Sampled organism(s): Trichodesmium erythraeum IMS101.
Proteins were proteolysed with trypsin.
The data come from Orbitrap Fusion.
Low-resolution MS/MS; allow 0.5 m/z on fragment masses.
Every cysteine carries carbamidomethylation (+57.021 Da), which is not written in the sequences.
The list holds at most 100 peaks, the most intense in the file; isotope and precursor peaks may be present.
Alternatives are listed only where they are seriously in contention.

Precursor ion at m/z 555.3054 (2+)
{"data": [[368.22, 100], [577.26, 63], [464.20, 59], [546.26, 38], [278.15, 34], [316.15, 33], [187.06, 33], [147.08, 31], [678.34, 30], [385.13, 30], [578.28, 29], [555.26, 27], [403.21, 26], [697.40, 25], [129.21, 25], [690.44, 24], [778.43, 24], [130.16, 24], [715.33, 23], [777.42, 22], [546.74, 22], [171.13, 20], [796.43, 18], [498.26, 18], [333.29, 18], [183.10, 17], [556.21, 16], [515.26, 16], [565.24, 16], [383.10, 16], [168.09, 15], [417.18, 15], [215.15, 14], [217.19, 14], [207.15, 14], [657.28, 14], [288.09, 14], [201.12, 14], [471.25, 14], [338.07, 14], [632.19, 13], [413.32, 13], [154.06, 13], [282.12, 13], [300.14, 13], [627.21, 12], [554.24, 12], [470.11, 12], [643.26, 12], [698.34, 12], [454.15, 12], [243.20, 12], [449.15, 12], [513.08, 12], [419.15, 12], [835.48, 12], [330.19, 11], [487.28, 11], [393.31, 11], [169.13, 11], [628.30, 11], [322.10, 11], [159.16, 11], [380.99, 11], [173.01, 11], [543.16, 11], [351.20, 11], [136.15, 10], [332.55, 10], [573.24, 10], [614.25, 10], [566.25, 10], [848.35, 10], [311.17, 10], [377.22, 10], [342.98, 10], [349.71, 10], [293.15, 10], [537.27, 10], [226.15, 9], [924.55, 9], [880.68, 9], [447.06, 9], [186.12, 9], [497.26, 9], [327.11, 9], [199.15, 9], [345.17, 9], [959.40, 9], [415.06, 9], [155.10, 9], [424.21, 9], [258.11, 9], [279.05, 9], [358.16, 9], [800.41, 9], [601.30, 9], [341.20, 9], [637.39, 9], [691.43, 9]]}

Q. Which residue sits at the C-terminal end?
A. Lysine, K.

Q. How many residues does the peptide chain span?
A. 10 residues long.

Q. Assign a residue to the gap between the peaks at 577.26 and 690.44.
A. The step is 113.18; leucine or isoleucine (L/I) has residue mass 113.08 and matches it.

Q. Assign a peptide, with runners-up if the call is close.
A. QGFSIISVMK - near certain, 99%

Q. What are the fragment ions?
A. 147.08 y1; 168.09 b2-H2O; 186.12 b2; 278.15 y2; 316.15 b3-NH3; 377.22 y3; 403.21 b4-NH3; 464.20 y4; 515.26 b5-H2O; 546.26 precursor-H2O 2+; 577.26 y5; 578.28 y5 iso1; 690.44 y6; 691.43 y6 iso1; 715.33 b7-H2O; 777.42 y7; 924.55 y8

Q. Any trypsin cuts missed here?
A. No missed cleavages.